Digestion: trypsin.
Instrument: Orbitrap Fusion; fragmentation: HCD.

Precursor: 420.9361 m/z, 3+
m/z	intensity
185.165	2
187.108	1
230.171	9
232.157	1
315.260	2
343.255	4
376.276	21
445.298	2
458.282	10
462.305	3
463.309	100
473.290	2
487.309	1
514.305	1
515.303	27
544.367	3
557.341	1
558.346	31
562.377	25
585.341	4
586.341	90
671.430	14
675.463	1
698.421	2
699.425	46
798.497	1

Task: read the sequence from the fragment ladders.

Neutral mass 1259.786 Da (precursor m/z 420.9361, 3+).

Here is the y series, read from the C-terminus and starting from water plus a proton (19.018):
y1 376.276: +357.258 = K(+229.16)
y2 463.309: +87.033 = S
y3 562.377: +99.068 = V
y4 675.463: +113.086 = L/I
From: last y ion; to: whole peptide (MH+); difference: 585.33 = a gap, not read here

b ladder (N-terminus first), start = proton (1.007):
b1 343.255: +342.248 = L/I with the terminal +229.16
b2 458.282: +115.027 = D
b3 515.303: +57.021 = G
b4 586.341: +71.038 = A
b5 699.425: +113.084 = L/I
b6 798.497: +99.072 = V
The gap from the last b ion to the whole peptide (MH+, less water) is 444.29, which corresponds to a gap that fits K(+229.16) + S (order open)

The matched peptide reads (tmt)-IDGALVSK(tmt) and has a calculated mass of 1259.785 Da. The ladders do not distinguish L from I.

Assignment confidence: confident
Ions assigned: [(376.276, "y1"), (463.309, "y2"), (232.157, "y2++"), (562.377, "y3"), (675.463, "y4"), (343.255, "b1"), (458.282, "b2"), (515.303, "b3"), (586.341, "b4"), (699.425, "b5"), (798.497, "b6"), (445.298, "y2-H2O"), (544.367, "y3-H2O"), (315.260, "a1"), (487.309, "a3"), (558.346, "a4"), (671.430, "a5"), (187.108, "internal VS"), (230.171, "intact tag")]